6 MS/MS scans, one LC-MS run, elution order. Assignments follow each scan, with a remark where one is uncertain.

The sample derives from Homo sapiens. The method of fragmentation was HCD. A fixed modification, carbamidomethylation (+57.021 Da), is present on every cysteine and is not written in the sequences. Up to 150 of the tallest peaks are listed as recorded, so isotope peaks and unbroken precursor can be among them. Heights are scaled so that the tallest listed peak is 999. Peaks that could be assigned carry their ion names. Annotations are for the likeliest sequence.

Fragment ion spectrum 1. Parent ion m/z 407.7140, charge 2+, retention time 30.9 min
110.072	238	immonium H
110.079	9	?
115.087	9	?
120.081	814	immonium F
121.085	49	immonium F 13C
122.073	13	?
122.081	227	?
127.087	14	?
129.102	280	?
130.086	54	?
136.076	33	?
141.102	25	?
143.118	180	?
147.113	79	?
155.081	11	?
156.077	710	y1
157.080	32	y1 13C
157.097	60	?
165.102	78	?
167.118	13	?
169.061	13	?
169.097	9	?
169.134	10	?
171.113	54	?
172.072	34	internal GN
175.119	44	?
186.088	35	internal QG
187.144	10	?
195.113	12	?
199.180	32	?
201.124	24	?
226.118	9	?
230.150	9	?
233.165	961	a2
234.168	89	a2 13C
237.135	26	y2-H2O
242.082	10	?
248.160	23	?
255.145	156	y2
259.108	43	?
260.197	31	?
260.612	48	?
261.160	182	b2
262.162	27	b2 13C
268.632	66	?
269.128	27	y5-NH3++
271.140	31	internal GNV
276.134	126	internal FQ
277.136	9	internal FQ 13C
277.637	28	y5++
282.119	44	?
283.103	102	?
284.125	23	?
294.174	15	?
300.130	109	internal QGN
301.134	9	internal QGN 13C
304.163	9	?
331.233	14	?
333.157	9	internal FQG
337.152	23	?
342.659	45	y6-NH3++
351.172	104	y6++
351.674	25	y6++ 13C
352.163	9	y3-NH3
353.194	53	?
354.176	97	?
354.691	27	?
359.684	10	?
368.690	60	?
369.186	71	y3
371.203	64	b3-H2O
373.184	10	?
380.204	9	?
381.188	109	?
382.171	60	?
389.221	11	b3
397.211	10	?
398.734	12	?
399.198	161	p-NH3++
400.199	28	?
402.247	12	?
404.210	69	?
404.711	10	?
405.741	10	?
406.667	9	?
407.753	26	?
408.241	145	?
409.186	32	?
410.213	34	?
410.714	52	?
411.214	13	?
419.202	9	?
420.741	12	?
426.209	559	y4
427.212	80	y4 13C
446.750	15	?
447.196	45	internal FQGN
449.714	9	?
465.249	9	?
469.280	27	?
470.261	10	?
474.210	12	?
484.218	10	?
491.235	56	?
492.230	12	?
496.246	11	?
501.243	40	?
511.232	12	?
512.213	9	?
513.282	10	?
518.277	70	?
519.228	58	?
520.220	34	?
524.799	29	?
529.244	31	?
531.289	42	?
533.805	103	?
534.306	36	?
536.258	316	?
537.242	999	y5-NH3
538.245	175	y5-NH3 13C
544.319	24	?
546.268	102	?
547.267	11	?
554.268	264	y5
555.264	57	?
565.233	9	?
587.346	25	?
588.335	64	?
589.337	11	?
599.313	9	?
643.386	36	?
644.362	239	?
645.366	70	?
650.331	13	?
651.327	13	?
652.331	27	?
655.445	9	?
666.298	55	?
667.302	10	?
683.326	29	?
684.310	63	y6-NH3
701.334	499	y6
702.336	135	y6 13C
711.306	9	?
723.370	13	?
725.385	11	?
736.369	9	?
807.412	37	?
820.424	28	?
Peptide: IFQGNVH, almost certain, 99%
Bonds covered: 6 of 6; Taxon: Homo sapiens; Precursor neutral mass: 813.413 Da

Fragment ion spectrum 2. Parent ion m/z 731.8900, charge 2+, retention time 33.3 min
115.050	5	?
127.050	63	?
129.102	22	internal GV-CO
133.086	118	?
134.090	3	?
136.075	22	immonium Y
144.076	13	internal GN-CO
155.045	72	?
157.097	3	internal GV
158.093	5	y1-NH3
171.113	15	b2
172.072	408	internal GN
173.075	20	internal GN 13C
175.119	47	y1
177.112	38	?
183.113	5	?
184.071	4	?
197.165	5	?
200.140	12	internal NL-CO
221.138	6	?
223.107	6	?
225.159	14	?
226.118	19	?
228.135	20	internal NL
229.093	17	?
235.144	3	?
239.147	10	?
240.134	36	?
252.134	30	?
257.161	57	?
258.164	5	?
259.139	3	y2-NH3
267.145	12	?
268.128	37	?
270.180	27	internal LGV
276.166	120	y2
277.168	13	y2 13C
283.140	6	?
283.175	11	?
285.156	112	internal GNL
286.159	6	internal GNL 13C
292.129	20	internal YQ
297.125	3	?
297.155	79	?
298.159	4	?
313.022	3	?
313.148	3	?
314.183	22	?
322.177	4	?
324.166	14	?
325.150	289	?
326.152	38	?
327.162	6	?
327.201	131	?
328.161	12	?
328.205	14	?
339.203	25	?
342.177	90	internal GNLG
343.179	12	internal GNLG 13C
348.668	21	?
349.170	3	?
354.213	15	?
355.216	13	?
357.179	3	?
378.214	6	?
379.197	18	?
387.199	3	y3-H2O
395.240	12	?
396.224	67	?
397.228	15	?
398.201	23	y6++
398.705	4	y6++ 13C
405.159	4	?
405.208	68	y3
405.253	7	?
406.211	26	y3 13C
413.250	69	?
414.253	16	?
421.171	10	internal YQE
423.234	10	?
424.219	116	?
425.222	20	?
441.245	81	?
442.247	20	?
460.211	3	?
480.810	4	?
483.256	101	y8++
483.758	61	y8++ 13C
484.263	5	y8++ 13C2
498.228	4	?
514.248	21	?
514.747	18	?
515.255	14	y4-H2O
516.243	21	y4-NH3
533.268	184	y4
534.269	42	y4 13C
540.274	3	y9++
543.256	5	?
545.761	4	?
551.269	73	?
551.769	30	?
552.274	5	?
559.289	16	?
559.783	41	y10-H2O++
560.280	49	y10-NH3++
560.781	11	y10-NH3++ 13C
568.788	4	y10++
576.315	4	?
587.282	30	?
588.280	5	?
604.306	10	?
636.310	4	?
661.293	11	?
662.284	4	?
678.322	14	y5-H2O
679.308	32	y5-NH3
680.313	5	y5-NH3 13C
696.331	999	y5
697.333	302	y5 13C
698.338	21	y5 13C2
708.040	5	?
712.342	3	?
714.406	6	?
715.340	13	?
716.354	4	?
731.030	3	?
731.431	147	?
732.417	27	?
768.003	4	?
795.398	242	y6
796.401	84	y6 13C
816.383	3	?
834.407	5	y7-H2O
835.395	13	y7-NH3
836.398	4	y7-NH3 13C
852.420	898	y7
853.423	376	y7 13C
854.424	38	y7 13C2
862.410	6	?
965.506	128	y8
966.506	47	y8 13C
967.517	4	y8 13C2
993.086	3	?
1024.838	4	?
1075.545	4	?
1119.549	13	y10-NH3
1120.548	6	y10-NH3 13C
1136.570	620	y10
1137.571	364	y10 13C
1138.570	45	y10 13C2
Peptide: VARGNLGVYQETR, almost certain, 99%
Bonds covered: 11 of 12; Taxon: Homo sapiens; Precursor neutral mass: 1461.765 Da

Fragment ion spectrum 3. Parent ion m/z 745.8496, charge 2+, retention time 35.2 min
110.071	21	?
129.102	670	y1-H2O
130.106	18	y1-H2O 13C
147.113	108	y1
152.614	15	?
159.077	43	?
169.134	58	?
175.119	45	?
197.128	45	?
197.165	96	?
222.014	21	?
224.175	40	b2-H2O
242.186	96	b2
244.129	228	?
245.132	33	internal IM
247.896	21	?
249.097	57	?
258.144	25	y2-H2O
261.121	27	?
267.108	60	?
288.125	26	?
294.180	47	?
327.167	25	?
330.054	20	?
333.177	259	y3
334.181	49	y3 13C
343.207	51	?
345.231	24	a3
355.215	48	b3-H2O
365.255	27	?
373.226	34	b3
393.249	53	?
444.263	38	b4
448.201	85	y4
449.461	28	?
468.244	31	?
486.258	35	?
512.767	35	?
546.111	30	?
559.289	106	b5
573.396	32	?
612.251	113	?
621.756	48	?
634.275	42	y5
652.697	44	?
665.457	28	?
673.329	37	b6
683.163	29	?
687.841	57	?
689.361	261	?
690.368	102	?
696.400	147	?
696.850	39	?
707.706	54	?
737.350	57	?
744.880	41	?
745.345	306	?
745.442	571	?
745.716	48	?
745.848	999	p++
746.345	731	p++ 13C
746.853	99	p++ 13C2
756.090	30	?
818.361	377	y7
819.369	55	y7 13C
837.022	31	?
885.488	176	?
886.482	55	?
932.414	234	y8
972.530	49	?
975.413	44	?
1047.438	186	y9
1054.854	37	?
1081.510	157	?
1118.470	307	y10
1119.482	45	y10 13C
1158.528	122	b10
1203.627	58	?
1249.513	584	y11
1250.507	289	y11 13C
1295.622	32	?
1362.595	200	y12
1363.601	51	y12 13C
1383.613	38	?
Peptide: KIMADNPSWDGEK, almost certain, 99%
Bonds covered: 10 of 12; Taxon: Homo sapiens; Precursor neutral mass: 1489.685 Da

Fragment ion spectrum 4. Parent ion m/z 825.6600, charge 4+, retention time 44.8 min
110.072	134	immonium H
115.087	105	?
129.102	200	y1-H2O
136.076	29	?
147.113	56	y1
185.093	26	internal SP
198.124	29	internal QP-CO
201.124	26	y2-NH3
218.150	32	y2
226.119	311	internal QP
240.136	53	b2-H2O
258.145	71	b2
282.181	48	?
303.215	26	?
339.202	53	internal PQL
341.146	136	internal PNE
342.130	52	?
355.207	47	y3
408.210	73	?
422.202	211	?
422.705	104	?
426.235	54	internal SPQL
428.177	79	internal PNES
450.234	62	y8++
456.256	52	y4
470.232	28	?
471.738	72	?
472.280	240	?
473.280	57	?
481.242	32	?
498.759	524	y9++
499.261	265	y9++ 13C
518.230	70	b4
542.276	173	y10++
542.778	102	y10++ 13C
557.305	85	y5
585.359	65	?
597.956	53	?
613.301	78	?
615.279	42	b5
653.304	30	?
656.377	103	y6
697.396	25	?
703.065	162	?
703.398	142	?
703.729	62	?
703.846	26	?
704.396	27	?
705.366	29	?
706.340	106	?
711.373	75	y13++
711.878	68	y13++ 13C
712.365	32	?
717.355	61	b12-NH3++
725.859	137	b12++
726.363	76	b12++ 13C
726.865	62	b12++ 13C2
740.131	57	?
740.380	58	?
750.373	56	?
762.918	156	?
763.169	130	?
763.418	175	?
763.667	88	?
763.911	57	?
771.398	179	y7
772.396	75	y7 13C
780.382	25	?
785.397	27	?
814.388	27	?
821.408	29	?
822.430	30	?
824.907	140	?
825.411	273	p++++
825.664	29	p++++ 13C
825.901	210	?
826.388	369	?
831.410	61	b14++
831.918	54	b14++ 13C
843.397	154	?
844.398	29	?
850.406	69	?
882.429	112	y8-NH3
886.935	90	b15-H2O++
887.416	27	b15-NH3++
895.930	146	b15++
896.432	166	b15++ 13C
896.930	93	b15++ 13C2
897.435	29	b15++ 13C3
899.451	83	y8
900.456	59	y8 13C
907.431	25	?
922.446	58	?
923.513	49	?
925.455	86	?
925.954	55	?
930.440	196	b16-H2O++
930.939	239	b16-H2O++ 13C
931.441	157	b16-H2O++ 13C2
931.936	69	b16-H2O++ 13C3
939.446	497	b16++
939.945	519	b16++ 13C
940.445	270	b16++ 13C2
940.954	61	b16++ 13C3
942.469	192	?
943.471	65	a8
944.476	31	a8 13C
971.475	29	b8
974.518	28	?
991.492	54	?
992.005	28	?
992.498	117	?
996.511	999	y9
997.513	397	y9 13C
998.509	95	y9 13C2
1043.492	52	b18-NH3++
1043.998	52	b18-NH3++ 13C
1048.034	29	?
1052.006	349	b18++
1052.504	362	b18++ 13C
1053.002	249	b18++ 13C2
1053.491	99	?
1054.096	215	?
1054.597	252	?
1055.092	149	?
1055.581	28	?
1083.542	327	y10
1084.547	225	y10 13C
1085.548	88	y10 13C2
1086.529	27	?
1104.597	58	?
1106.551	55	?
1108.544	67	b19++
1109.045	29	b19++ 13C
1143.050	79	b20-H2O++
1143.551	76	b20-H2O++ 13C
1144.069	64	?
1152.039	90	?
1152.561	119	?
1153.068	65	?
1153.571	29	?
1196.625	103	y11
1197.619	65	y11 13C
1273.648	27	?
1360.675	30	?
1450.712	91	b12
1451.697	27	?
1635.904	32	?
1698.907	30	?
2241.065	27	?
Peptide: KEMEPLGWIHTQPNESPQLSPQDVTTHAK as its M+1 isotope, highly likely, 90%
Bonds covered: 19 of 28; Taxon: Homo sapiens; Precursor neutral mass: 3298.611 Da (M+1 peak)

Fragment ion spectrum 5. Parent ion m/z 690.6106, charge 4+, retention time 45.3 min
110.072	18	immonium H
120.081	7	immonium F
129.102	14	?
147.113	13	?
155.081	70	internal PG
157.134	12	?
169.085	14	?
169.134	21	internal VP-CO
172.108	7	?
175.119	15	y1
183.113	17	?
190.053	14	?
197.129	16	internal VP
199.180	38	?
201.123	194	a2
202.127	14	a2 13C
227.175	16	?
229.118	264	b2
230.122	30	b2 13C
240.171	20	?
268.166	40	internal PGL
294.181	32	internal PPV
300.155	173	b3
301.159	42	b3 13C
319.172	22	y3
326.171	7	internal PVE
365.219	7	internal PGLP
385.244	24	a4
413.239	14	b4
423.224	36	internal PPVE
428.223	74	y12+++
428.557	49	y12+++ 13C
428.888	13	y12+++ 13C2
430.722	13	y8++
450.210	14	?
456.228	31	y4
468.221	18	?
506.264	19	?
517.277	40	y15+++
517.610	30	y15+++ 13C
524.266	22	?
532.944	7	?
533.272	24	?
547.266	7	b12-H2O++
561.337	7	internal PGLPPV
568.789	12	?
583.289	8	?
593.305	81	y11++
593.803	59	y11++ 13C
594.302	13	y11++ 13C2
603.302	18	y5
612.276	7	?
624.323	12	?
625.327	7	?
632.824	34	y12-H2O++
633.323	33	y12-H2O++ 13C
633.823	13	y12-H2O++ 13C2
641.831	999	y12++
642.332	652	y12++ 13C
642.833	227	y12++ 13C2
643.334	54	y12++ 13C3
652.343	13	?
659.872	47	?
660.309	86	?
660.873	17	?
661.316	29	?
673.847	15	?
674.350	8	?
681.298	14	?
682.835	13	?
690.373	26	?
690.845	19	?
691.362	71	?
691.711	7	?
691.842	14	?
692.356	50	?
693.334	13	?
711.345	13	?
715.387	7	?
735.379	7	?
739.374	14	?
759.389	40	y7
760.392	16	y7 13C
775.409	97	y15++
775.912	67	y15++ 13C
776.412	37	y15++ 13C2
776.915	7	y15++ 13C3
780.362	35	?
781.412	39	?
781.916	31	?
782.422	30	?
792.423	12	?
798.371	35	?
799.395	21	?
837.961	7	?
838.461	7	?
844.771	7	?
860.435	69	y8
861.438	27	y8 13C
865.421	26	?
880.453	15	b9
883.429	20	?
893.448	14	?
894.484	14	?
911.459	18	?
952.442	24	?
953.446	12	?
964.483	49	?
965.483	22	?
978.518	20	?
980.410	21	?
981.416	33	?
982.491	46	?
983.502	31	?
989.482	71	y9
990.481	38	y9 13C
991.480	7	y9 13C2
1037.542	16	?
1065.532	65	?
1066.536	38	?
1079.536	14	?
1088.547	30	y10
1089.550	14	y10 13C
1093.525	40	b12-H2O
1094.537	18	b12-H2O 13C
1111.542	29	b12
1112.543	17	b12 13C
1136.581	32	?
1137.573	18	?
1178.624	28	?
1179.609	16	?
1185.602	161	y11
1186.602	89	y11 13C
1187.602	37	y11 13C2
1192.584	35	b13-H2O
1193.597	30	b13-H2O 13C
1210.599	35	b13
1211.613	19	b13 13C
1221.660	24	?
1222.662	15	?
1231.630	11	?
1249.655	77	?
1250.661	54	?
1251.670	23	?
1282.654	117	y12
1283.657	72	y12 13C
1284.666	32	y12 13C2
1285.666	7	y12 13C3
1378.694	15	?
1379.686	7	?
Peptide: VEALSGSVHSGSVPGLPPVETVGFHGSR, almost certain, 99%
Bonds covered: 16 of 27; Taxon: Homo sapiens; Precursor neutral mass: 2758.413 Da

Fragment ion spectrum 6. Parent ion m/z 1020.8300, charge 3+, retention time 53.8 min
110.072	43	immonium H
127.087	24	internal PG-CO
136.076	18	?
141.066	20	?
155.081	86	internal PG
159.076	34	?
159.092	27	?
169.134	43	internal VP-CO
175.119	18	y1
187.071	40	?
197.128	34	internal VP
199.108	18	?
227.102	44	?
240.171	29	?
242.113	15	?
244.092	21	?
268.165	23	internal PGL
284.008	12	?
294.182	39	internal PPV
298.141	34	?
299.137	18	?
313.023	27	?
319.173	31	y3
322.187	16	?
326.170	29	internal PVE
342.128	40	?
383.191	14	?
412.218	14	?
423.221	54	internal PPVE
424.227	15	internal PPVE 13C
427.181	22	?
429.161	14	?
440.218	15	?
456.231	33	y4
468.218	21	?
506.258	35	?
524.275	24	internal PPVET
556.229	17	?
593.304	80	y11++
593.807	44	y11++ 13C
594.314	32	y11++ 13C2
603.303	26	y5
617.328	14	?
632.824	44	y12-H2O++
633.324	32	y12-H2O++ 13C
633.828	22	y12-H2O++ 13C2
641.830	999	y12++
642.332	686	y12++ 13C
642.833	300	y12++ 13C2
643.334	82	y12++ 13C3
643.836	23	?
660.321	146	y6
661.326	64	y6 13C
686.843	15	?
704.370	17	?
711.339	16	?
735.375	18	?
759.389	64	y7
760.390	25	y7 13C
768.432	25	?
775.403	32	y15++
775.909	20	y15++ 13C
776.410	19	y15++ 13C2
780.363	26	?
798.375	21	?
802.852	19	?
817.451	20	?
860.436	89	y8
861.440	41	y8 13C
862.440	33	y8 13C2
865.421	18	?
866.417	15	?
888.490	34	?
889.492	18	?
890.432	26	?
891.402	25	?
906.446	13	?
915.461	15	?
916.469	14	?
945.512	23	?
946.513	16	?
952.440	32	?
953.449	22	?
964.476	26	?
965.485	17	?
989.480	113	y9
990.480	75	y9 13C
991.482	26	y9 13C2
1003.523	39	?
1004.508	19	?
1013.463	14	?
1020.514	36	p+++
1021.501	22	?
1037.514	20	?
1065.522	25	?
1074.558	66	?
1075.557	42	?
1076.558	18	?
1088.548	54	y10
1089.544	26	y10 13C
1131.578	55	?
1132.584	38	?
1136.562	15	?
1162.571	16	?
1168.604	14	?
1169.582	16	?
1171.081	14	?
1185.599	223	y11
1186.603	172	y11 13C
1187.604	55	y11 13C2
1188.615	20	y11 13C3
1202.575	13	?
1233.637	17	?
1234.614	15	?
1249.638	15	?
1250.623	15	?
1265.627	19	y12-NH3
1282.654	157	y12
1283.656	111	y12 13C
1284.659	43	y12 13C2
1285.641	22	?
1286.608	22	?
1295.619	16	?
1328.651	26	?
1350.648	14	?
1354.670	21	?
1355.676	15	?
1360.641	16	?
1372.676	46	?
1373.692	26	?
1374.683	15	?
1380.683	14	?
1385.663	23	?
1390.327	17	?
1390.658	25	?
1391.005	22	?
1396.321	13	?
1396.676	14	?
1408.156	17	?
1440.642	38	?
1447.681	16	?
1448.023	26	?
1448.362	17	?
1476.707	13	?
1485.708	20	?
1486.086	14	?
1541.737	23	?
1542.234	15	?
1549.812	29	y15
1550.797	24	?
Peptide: [+43.0058]-QEVEALSGSVHSGSVPGLPPVETVGFHGSR as its M+1 isotope, about even, 50% / [+43.0058]-Q[+0.9840]EVEALSGSVHSGSVPGLPPVETVGFHGSR, about even, 40%
Taxon: Homo sapiens; Precursor neutral mass: 3059.468 Da (M+1 peak)